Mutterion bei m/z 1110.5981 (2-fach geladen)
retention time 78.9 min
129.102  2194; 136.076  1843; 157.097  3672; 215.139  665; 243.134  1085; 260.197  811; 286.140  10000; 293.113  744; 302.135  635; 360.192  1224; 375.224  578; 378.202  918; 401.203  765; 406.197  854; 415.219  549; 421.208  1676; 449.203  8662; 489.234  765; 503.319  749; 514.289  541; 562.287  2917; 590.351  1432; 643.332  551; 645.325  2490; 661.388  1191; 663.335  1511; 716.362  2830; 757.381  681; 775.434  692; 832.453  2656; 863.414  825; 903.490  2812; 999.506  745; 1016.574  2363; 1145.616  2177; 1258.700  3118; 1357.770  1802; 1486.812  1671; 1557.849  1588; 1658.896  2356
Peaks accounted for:
286.140  b2
449.203  b3
157.097  b1
1258.700  y12
562.287  b4
716.362  b6-H2O
903.490  y9
832.453  y8
645.325  b5-H2O
1016.574  y10
1658.896  y16
129.102  a1
1145.616  y11
136.076  imm. Y
1357.770  y13
421.208  a3
1486.812  y14
1557.849  y15
663.335  b5
590.351  y5
360.192  internal-YLT-H2O
661.388  y6
243.134  internal-LE
378.202  internal-YLT
406.197  internal-EYL
863.414  b7
260.197  y2
401.203  internal-TAEV
503.319  y4
293.113  internal-EY
775.434  y7
215.139  internal-LT
302.135  internal-TAE
375.224  y3
415.219  internal-LTAE
Candidates:
1. [+43.0058]-LEYLTAEVLELAGNASKDLK, very high, 99%
Modifications: carbamylation on the N-terminus
Explained intensity: 96%
Measured neutral mass: 2219.182 Da
Residues the ladder does not order: L19-K20

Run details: The sample under study is from Homo sapiens. Experimental condition: clinical group: histologically normal; time: adult; material: natural killer cells; extract: basic reversed-phase peptide fractionation; method: basic reversed-phase fractionation, LTQ Orbitrap Elite; fraction: 12. The technique used to fragment the peptides was HCD.